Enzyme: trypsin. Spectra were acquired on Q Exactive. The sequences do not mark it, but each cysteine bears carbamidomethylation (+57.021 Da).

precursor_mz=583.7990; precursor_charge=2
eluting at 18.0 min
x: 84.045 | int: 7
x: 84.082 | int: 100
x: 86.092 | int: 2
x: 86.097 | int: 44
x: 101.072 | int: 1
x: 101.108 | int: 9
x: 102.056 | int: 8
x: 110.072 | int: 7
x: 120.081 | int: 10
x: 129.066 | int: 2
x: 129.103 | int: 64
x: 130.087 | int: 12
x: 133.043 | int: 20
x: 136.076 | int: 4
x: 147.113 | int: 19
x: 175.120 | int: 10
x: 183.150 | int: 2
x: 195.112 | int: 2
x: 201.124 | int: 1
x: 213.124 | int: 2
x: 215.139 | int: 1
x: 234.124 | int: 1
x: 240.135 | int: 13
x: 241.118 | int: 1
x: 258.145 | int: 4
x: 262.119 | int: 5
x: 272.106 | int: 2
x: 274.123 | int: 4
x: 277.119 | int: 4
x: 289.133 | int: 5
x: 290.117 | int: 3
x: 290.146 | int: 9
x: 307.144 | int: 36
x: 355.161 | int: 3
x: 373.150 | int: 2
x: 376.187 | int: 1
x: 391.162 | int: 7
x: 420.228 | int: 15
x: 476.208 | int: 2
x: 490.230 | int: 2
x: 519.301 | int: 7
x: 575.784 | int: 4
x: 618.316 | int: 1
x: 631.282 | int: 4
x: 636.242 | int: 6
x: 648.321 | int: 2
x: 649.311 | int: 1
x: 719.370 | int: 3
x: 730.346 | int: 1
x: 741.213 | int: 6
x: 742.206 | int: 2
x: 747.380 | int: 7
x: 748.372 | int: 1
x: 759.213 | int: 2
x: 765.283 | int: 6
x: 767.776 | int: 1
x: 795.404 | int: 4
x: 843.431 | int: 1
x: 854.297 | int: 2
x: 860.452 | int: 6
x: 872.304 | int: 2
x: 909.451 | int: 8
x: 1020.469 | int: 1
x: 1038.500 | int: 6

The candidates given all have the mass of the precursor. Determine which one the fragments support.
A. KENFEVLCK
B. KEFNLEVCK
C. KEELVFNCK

Candidate A: KENFEVLCK.

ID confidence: 0.99
Fragment ions: imm. E-H2O (84.045); imm. K-NH3 (84.082); imm. L/I (86.097); a1 (101.108); imm. E (102.056); imm. F (120.081); y1-H2O (129.103); y1-NH3 (130.087); imm. C(cam) (133.043); y1 (147.113); internal-NF-CO (234.124); b2-H2O (240.135); b2-NH3 (241.118); b2 (258.145); internal-NF (262.119); internal-LC (274.123); internal-FE (277.119); y2-H2O (289.133); y2-NH3 (290.117); y2 (307.144); b3-NH3 (355.161); internal-ENF-H2O (373.150); internal-FEV (376.187); internal-ENF (391.162); y3 (420.228); internal-NFEV (490.230); y4 (519.301); b6-NH3 (730.346); y6 (795.404); b7-NH3 (843.431); b7 (860.452); y7 (909.451); y8 (1038.500)